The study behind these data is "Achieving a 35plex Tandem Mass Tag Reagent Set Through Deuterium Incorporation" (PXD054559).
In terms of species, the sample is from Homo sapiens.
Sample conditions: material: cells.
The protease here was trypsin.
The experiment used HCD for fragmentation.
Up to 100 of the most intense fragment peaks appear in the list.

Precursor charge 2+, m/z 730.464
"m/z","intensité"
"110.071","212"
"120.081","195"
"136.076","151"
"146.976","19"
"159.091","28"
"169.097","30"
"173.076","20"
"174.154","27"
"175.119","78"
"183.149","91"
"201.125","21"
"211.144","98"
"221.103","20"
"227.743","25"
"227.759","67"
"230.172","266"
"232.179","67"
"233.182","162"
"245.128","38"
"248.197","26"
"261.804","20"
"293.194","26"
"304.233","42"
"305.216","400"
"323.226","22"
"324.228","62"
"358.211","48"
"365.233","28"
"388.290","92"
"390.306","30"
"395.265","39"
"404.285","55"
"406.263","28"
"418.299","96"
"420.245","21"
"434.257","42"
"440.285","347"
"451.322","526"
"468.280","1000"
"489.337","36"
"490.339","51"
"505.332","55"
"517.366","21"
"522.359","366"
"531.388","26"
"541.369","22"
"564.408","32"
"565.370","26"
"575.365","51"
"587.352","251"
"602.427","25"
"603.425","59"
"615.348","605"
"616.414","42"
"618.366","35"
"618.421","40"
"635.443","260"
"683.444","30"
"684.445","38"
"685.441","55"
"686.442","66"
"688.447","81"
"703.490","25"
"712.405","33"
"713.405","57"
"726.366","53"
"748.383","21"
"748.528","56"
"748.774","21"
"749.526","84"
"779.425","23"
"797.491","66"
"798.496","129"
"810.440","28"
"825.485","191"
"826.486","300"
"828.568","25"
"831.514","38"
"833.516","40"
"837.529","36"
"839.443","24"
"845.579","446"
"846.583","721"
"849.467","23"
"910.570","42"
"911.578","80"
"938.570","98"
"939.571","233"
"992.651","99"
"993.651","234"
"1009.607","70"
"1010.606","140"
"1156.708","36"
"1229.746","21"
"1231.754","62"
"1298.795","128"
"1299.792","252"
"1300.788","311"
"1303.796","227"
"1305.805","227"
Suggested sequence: [+304.2071]-YFPLLAK[+304.2071] 99%
Modifications: a TMTpro tag on the N-terminus and a TMTpro tag on K7; Formula: C60[13C]14H116N10[15N]4O15; Matched intensity: 49%; Bond coverage: 6 of 6; Measured neutral mass: 1458.913 Da; Order not fixed by the main ion series: none
Peak identities:
y1: 451.322
y2: 522.359
y3: 635.443
y4: 748.528
y5: 845.579
y6: 992.651
b1: 468.280
b2: 615.348
b3: 712.405
b4: 825.485
b5: 938.570
b6: 1009.607
y2-NH3: 505.332
y3-NH3: 618.421
a1: 440.285
a2: 587.352
a4: 797.491
a5: 910.570
int PL-CO: 183.149
int PL: 211.144
int FP: 245.128
int PLL: 324.228
int FPL: 358.211
int PLLA: 395.265
imm. F: 120.081
imm. Y: 136.076
whole tag: 305.216